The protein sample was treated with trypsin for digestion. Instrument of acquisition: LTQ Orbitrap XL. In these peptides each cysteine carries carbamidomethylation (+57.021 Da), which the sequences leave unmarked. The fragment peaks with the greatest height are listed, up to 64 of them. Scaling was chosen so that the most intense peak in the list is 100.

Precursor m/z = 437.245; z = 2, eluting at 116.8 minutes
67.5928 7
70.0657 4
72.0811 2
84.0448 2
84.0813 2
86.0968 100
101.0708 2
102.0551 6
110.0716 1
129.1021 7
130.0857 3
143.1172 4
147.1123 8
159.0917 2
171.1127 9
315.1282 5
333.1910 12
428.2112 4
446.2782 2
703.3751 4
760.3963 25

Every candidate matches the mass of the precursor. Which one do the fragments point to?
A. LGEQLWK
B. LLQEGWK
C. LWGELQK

Choice A, LGEQLWK. Series b and y, matched ions: 7 for A, 3 for B and 2 for C.

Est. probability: 0.99
Annotation: 147.1123 is y1, 333.1910 is y2, 446.2782 is y3, 703.3751 is y5, 760.3963 is y6, 171.1127 is b2, 428.2112 is b4, 129.1021 is y1-18, 130.0857 is y1-17, 143.1172 is a2, 315.1282 is internal-GEQ, 84.0448 is immonium E-18, 84.0813 is immonium K-17, 86.0968 is immonium L/I, 101.0708 is immonium Q, 102.0551 is immonium E, 159.0917 is immonium W